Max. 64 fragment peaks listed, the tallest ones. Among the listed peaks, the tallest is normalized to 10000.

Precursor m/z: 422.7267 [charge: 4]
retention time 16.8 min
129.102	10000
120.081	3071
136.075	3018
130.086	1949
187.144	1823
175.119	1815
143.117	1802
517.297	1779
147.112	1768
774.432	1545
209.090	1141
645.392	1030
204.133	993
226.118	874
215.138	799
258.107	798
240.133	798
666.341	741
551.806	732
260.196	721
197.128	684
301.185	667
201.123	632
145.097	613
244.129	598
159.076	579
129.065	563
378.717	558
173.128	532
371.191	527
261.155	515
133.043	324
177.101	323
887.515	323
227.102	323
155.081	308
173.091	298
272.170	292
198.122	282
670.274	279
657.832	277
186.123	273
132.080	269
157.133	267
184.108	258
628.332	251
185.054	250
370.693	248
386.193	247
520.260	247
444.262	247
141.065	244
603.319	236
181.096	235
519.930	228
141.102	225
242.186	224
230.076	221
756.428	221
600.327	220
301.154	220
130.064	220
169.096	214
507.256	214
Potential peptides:
#1 IDKDNGGTIEKAE(cam)LK, likely, 70%
Measured neutral mass: 1686.878 Da
Labelled peaks:
147.112  y1
260.196  y2
517.297  y4
645.392  y5
774.432  y6
887.515  y7
444.262  y7++
551.806  y10++
666.341  y12++
129.102  y1-H2O
130.086  y1-NH3
242.186  y2-H2O
756.428  y6-H2O
378.717  y6-H2O++
657.832  y12-NH3++
201.123  a2
371.191  int AE(cam)L

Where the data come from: The sample was taken from Phaeodactylum tricornutum. Sample details: material: cells. The sample was digested using trypsin. These spectra were measured on Q Exactive Plus.